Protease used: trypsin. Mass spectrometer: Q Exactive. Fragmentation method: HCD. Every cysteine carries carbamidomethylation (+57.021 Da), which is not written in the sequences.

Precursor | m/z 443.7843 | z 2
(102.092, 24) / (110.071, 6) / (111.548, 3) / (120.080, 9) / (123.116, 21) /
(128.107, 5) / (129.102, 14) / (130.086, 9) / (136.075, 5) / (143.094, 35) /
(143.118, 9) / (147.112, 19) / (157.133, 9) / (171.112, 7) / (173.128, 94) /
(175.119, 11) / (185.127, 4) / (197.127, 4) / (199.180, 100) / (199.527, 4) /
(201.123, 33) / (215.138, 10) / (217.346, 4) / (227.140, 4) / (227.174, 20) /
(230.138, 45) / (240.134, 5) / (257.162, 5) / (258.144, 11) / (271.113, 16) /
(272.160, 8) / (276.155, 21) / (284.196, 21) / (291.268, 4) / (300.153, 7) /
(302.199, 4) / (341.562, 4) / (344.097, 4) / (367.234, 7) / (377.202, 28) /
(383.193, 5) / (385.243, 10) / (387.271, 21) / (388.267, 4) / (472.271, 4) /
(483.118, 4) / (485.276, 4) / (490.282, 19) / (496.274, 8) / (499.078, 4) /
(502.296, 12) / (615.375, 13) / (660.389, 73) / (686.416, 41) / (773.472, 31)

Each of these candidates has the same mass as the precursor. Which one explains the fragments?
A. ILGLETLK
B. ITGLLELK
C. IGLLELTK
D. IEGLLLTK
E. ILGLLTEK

Option E. b and y ion matches: 6 for A, 5 for B, 5 for C, 3 for D and 8 for E.

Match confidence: near certain
Fragment annotation: 129.10 (y1-18) | 130.09 (y1-17) | 147.11 (y1) | 199.18 (a2) | 227.17 (b2) | 258.14 (y2-18) | 276.16 (y2) | 284.20 (b3) | 377.20 (y3) | 385.24 (internal GLLT) | 472.27 (y4-18) | 490.28 (y4) | 660.39 (y6) | 773.47 (y7)